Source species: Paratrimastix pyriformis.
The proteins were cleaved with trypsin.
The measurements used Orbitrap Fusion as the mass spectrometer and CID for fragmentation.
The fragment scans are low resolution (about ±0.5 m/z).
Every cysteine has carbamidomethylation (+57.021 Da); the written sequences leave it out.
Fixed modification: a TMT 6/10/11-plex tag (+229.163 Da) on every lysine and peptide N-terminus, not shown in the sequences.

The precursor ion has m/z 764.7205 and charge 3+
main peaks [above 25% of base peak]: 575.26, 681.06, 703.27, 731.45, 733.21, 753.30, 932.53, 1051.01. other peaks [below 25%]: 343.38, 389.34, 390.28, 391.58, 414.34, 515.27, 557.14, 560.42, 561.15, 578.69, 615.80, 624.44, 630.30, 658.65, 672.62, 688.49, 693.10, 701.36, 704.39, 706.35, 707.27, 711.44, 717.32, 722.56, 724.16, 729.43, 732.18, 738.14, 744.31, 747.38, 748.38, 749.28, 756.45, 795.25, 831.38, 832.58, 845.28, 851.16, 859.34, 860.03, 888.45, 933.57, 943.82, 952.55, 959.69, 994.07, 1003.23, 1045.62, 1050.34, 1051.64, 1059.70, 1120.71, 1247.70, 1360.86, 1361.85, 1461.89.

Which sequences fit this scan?
LASETGGNCQLTQQGETIR (almost certain, 99%)

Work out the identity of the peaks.
343.38  b1+
389.34  y3+
390.28  y3+ iso1
414.34  b2+
560.42  b9++
575.26  y5+
624.44  b10++
630.30  b4+
681.06  b11++
703.27  y6+
704.39  y6+ iso1
722.56  b12-H2O++
731.45  b5+ or b12++
753.30  y13++
795.25  b13++
831.38  y7+
859.34  b14++
932.53  y8+
952.55  b16++
959.69  b8+
994.07  b17-H2O++
1003.23  b17++
1045.62  y9+
1051.01  b18-H2O++
1059.70  b18++
1247.70  b10+
1360.86  b11+
1361.85  b11+ iso1
1461.89  b12+